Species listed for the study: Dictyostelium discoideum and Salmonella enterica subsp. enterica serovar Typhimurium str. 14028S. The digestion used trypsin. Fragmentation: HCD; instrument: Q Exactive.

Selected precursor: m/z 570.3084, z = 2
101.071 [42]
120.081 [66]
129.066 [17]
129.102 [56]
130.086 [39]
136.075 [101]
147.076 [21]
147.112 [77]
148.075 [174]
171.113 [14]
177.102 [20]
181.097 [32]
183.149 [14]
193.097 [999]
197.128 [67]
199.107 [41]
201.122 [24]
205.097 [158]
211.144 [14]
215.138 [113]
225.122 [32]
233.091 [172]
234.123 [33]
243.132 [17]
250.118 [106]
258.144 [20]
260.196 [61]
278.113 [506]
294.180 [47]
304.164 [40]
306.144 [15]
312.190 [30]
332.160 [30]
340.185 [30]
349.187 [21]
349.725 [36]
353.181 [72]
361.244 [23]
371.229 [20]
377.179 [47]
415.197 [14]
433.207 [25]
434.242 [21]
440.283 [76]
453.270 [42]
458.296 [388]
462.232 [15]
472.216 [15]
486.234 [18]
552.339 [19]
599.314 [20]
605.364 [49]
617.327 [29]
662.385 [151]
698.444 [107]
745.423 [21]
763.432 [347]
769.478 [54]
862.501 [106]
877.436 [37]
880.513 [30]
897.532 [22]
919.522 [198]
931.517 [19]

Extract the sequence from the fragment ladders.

The precursor has m/z 570.3084 and charge 2+, which gives a neutral mass of 1138.602 Da.

The y ions, taken from the C-terminus, build up from water plus a proton (19.018):
y1 147.112: +128.094 = K
y2 260.196: +113.084 = L/I
y3 361.244: +101.048 = T
y4 458.296: +97.052 = P
y5 605.364: +147.068 = F
y6 662.385: +57.021 = G
y7 763.432: +101.047 = T
y8 862.501: +99.069 = V
y9 919.522: +57.021 = G
What is left from the last y ion to MH+: 220.09 = Y with the terminal +57.02

Take a proton (1.007) as the start and read the b series from the N-terminus:
b2 278.113: +277.106 = a gap consistent with N + Y
b3 377.179: +99.066 = V

Peptide match (+57.02)-YGVTGFPTLK; calc. mass 1138.602 Da. The mass differences alone cannot distinguish L from I.

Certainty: high, 85%
Fragment matches:
193.097	a_1
278.113	b_2
458.296	y_4
763.432	y_7
919.522	y_9
205.097	GF internal
662.385	y_6
215.138	TL internal
250.118	a_2
862.501	y_8
136.075	imm Y
147.112	y_1
440.283	y_4-H2O
197.128	TL-H2O internal
120.081	imm F
260.196	y_2
129.102	y_1-H2O
605.364	y_5
294.180	y_5-H2O 2+
377.179	b_3
199.107	PT internal
130.086	y_1-NH3
181.097	PT-H2O internal
312.190	PTL internal
201.122	VT internal
361.244	y_3
745.423	y_7-H2O
349.187	a_3
177.102	GF-CO internal
258.144	GVT internal
306.144	TGF internal
171.113	PT-CO internal